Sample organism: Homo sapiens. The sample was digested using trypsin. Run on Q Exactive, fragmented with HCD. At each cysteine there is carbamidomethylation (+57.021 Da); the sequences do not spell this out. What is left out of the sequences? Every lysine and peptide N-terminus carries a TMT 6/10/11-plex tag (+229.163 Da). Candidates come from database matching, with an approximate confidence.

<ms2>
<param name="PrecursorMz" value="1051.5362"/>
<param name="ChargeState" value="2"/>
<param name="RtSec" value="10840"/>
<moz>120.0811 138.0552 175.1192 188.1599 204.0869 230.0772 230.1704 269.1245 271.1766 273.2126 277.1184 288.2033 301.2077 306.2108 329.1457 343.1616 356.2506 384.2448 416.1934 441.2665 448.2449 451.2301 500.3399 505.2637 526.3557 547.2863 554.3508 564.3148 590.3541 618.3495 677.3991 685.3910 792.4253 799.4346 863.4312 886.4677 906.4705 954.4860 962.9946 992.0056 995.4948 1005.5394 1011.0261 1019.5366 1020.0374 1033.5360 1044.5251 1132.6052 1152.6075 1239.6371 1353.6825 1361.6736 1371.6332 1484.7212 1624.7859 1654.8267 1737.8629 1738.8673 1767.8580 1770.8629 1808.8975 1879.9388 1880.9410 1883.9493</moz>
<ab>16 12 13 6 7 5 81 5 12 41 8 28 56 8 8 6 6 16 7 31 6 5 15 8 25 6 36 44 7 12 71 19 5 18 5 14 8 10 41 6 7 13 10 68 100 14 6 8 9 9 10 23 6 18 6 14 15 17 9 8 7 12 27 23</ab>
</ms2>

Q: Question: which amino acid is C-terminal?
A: Leucine or isoleucine, symbol L/I.

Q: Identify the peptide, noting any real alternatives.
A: AM[+15.9949]GIMNSFVNDIFERI
Conf.: near certain

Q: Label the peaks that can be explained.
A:
y2: 288.2033
y4: 564.3148
y5: 677.3991
y6: 792.4253
y7: 906.4705
y8: 1005.5394
y9: 1152.6075
y10: 1239.6371
y11: 1353.6825
y12: 1484.7212
y14: 1654.8267
b1: 301.2077
b2: 448.2449
b3: 505.2637
b4: 618.3495
b6: 863.4312
y2-NH3: 271.1766
y4-NH3: 547.2863
y15-CH4SO: 1737.8629
b2-CH4SO: 384.2448
b3-CH4SO: 441.2665
b4-CH4SO: 554.3508
b5-CH4SO: 685.3910
b6-CH4SO: 799.4346
b7-CH4SO: 886.4677
b8-CH4SO: 1033.5360
b9-CH4SO: 1132.6052
b11-CH4SO: 1361.6736
a1: 273.2126
a4: 590.3541
precursor-CH4SO^2: 1019.5366
internal VND: 329.1457
internal NDI: 343.1616
internal GIMN: 416.1934
immonium F: 120.0811
tag ion: 230.1704
precursor-CH4SO^2 isotope: 1020.0374
y15-CH4SO isotope: 1738.8673

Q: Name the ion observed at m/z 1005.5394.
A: m/z 1005.5394, ion y8, the last 8 residues (VNDIFERI), charge 1+.

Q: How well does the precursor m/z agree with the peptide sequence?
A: The calculated m/z is 1051.5342, so the error is +1.9 ppm.